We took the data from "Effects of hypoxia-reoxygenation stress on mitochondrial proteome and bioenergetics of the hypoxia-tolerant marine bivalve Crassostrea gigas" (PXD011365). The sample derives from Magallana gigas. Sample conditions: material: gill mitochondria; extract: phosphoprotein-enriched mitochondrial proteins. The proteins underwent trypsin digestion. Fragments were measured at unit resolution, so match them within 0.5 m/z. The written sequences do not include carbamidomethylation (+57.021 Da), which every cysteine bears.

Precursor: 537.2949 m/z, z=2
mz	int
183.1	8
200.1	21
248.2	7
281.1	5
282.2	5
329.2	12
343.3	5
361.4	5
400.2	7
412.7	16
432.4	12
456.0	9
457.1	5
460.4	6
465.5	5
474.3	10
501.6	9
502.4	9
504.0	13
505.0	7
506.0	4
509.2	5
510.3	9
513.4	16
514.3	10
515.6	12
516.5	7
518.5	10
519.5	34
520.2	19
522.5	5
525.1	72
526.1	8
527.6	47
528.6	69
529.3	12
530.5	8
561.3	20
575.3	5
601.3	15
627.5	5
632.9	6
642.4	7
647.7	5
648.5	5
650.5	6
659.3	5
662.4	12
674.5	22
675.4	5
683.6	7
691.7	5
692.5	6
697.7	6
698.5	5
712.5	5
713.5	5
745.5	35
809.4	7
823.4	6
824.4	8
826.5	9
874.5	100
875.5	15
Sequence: AQEALEAITK - secure
Mods: none
Molecular formula: C46H80N12O17
Calculated mass: 1072.5764 Da
Stretches of unproven order: A1-Q2, T9-K10
Assignments: b2-NH3 183.1, b2 200.1, y2 248.2, b3 329.2, y3-H2O 343.3, y3 361.4, b4 400.2, y4 432.4, b5 513.4, precursor-H2O(2+) 528.6, y5 561.3, b6 642.4, y6 674.5, y6 13C 675.4, y7 745.5, b8-NH3 809.4, b8 826.5, y8 874.5, y8 13C 875.5